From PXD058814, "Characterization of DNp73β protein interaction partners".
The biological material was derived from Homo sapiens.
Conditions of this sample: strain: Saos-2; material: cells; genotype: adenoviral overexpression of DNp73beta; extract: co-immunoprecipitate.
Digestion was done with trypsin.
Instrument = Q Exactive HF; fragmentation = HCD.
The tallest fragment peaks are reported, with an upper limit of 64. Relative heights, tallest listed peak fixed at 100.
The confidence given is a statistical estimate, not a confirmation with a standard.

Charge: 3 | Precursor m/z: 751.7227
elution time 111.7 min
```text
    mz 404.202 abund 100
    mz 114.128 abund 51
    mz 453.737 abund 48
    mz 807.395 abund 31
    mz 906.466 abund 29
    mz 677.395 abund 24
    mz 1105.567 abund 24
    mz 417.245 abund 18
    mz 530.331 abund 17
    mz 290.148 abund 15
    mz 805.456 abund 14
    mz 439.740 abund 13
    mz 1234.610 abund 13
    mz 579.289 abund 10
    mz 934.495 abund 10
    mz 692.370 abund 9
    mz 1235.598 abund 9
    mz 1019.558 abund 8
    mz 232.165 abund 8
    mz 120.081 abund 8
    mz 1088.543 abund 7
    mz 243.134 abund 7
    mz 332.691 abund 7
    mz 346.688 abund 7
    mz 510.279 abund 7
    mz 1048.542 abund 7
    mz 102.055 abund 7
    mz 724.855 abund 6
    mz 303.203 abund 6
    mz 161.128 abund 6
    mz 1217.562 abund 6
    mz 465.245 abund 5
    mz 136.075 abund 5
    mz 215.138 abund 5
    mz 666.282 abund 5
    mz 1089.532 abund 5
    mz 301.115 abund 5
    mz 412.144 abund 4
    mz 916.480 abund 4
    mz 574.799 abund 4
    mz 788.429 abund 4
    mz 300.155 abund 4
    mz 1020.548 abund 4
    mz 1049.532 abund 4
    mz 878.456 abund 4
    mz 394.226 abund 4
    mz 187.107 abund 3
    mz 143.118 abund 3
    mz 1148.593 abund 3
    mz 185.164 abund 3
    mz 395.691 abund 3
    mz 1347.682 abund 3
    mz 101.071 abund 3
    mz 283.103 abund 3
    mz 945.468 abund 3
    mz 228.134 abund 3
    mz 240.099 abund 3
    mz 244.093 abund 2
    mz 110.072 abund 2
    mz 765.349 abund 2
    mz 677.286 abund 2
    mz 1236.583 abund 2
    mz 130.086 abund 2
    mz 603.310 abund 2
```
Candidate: none found